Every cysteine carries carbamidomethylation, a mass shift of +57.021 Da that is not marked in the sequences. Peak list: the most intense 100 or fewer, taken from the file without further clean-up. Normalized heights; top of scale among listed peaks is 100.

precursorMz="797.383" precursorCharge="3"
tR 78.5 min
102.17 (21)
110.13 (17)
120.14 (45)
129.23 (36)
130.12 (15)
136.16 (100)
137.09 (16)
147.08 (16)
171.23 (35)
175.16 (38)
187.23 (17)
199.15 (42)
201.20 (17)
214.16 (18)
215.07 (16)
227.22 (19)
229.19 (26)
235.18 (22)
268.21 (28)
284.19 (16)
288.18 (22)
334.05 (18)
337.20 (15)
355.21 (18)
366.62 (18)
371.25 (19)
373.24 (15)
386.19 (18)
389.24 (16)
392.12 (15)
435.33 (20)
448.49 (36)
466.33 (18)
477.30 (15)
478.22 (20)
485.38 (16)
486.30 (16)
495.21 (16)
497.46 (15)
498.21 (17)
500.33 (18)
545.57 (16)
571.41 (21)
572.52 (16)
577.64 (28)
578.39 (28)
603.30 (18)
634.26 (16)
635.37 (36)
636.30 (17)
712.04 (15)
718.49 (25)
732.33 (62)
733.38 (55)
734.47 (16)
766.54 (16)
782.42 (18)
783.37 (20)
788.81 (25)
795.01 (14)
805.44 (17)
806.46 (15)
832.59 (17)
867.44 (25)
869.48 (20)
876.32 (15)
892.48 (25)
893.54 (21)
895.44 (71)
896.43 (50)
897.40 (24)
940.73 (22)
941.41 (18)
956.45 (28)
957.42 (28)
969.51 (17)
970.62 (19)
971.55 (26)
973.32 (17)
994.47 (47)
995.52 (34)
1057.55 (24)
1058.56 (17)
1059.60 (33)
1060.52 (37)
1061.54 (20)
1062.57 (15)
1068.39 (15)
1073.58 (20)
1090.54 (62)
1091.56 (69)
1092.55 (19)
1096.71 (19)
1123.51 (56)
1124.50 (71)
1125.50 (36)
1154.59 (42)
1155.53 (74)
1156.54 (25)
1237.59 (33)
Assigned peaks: 175.16 is y1+ +R | 288.18 is y2+ +I | 635.37 is y5+ +AEM(+15.99) | 782.42 is y6+ +F | 869.48 is y7+ +S | 956.45 is y8+ +S | 1057.55 is y9+ +T | 1154.59 is y10+ +P | 634.26 is y11++ +L | 214.16 is b2+ +RG | 603.30 is b5+ +M(+15.99)EI | 732.33 is b6+ +E | 895.44 is b7+ +Y | 448.49 is b7++ | 994.47 is b8+ +V | 1123.51 is b9+ +E | 969.51 is b17-H2O++ | 129.23 is a1+ | 867.44 is a7+ | 435.33 is y3+ or y7++ | 120.14 is imm F | 136.16 is imm Y | 636.30 is y5+ isotope | 896.43 is b7+ isotope | 995.52 is b8+ isotope | 1058.56 is y9+ isotope
Sequences that fit:
  RGM(+15.99)EIEYVELPTSSFAEM(+15.99)IR, very strong
Modifications: oxidation on M3 and oxidation on M18
Elemental formula: C103H164N26O35S2
Calculated monoisotopic mass: 2389.1294 Da
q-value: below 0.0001
Taxon: Salmonella phage
Precursor neutral mass: 2389.127 Da
Order not shown by the fragments: R1-G2, M3-I5, A16-M18

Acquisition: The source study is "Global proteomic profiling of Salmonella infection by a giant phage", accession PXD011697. Sampled organism(s): Salmonella phage SPN3US. Recorded for this sample: material: cells; medium: M9CA medium with glucose. Proteolysis: trypsin. Acquisition was done on Orbitrap Fusion Lumos. Fragment m/z values are accurate only to about 0.5.